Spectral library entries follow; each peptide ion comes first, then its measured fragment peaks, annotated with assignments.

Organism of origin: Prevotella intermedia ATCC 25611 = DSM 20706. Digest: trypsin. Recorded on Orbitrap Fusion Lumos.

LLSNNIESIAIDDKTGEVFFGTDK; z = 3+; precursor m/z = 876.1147
* 110.071   35
* 116.070   9
* 120.081   60 <immonium F>
* 129.102   83 <y1-H2O>
* 130.086   17 <y1-NH3>
* 136.076   66
* 147.113   37 <y1>
* 157.133   9
* 169.097   11
* 171.113   11
* 173.128   21
* 175.119   24
* 183.113   9
* 183.149   19
* 185.092   13
* 185.128   11
* 187.144   9
* 197.129   12
* 199.107   12
* 199.180   100 <a2>
* 200.139   18
* 201.123   28
* 202.082   23
* 211.144   9
* 213.087   11
* 215.139   16
* 217.082   10
* 226.118   17
* 227.103   10
* 227.176   37 <b2>
* 228.134   22
* 229.094   9
* 229.118   8
* 235.120   8
* 242.150   8
* 243.133   9
* 244.130   11 <y2-H2O>
* 249.159   8
* 251.103   9
* 251.150   10
* 262.140   14 <y2>
* 272.172   24
* 312.155   10 <int IES-H2O>
* 316.125   23 <int SNN>
* 325.151   9
* 327.131   30
* 330.166   15 <int IES>
* 341.145   10
* 342.177   9 <int NNI>
* 363.187   11 <y3>
* 367.163   12
* 381.152   12
* 384.190   12
* 401.205   8 <int ESIA>
* 412.184   10
* 420.210   23 <y4>
* 426.199   9
* 428.179   10
* 429.209   15 <int LSNN>
* 525.267   15 <b5-NH3>
* 544.212   9
* 567.278   28 <y5>
* 629.306   13
* 642.333   15
* 657.301   35
* 714.347   36 <y6>
* 717.352   12
* 742.392   9
* 746.374   10
* 770.384   52
* 813.414   15 <y7>
* 821.904   12 <y15++>
* 822.405   18 <y15++ 13C>
* 842.414   9
* 859.449   13
* 921.960   16 <y17++>
* 942.459   8 <y8>
* 977.476   14 <y18-H2O++>
* 986.481   20 <y18++>
* 999.482   28 <y9>
* 1006.514   10
* 1043.026   16 <y19++>
* 1057.540   9
* 1066.532   15
* 1082.506   8 <y10-H2O>
* 1096.508   15
* 1100.531   35 <y10>
* 1157.569   13
* 1195.586   13
* 1200.581   14 <y22++>
* 1201.085   25 <y22++ 13C>
* 1228.618   22 <y11>
* 1282.657   12
* 1283.662   18
* 1343.648   17 <y12>
* 1433.694   31
* 1458.677   23 <y13>
* 1571.762   14 <y14>
* 1572.760   16 <y14 13C>
* 1642.800   20 <y15>
Probability: 0.99

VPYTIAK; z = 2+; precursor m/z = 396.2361
* 72.080   89 <immonium V>
* 77.698   12
* 81.164   10
* 84.044   10
* 84.080   27 <immonium K-NH3>
* 86.096   44 <immonium L/I>
* 97.420   9
* 110.071   13
* 116.270   10
* 127.745   9
* 129.102   59 <y1-H2O>
* 130.086   33 <y1-NH3>
* 136.075   27 <immonium Y>
* 147.113   40 <y1>
* 153.952   9
* 168.256   9
* 169.133   20 <a2>
* 175.078   9
* 183.076   10
* 200.102   11
* 204.135   15
* 212.373   10
* 218.150   62 <y2>
* 225.097   9
* 232.908   9
* 233.128   42 <int PY-CO>
* 261.123   30 <int PY>
* 265.118   12 <int YT>
* 267.149   9
* 276.858   9
* 331.234   28 <y3>
* 344.161   20 <int PYT-H2O>
* 346.702   100 <y6++>
* 360.193   15 <b3>
* 362.171   39 <int PYT>
* 387.118   10
* 432.253   10
* 432.281   60 <y4>
* 475.252   12 <int PYTI>
* 479.742   10
* 573.911   11
* 595.345   71 <y5>
* 644.885   10
* 692.397   46 <y6>
Probability: 0.99